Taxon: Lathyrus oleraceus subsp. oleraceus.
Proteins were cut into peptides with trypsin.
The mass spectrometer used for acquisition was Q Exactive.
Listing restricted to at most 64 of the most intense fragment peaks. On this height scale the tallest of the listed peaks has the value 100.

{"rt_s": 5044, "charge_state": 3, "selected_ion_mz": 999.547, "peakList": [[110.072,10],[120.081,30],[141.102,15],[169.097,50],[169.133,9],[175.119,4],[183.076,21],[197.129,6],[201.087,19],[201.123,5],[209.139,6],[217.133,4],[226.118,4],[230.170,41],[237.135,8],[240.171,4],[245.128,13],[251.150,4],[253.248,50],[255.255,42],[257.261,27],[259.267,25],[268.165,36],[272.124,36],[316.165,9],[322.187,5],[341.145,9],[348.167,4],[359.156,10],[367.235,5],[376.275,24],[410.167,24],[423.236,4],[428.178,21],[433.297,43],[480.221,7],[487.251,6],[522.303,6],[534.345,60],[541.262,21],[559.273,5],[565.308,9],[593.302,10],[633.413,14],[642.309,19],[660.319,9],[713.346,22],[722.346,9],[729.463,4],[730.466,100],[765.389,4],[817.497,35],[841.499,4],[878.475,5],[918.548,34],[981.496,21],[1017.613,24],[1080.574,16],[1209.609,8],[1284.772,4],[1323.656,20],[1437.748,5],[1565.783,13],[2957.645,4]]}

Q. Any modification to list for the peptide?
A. Yes, specifically acetylation on the N-terminus and a TMT 6/10/11-plex tag on K27.

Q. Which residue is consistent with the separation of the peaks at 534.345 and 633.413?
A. It works out to 99.068, which fits valine (V) (residue mass 99.068).

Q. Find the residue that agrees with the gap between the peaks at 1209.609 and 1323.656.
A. The observed gap, 114.047, agrees with the residue mass of asparagine (N), 114.043.

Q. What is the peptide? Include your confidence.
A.
#1 (ac)-SAASSITAIHVENIEFPAVVTSPVTGK(tmt), probability 0.99

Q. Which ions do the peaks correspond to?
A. 110.072 -> imm. H; 120.081 -> imm. F; 141.102 -> internal PA-CO; 169.097 -> internal PA; 169.133 -> internal PV-CO; 183.076 -> b2-H2O+; 197.129 -> internal PV; 201.087 -> b2+; 201.123 -> internal SI; 209.139 -> internal HV-CO; 217.133 -> internal FP-CO; 230.170 -> whole tag; 237.135 -> internal HV; 245.128 -> internal FP; 251.150 -> internal IH; 268.165 -> internal PAV; 272.124 -> b3+; 316.165 -> internal FPA; 322.187 -> internal AIH; 341.145 -> b4-H2O+; 359.156 -> b4+; 367.235 -> internal PAVV; 376.275 -> y1+; 423.236 -> internal TAIH; 428.178 -> b5-H2O+; 433.297 -> y2+; 480.221 -> internal HVEN; 534.345 -> y3+; 541.262 -> b6-H2O+; 559.273 -> b6+; 633.413 -> y4+; 642.309 -> b7-H2O+; 660.319 -> b7+; 713.346 -> b8-H2O+; 730.466 -> y5+; 817.497 -> y6+; 918.548 -> y7+; 981.496 -> b10+; 1017.613 -> y8+; 1080.574 -> b11+; 1209.609 -> b12+; 1284.772 -> y11+; 1323.656 -> b13+; 1565.783 -> b15+

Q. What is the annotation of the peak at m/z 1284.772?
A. At m/z 1284.772 the ion is y11+, which denotes the last 11 residues (PAVVTSPVTGK), charge 1+.

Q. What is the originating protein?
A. Chalcone-flavonone isomerase family protein (KIW84_066406, A0A9D5ADT0, Pisum sativum), residues 2 to 28.

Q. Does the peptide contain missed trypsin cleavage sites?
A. No.

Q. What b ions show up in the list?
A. b2, b3, b4, b6, b7, b10, b11, b12, b13 and b15.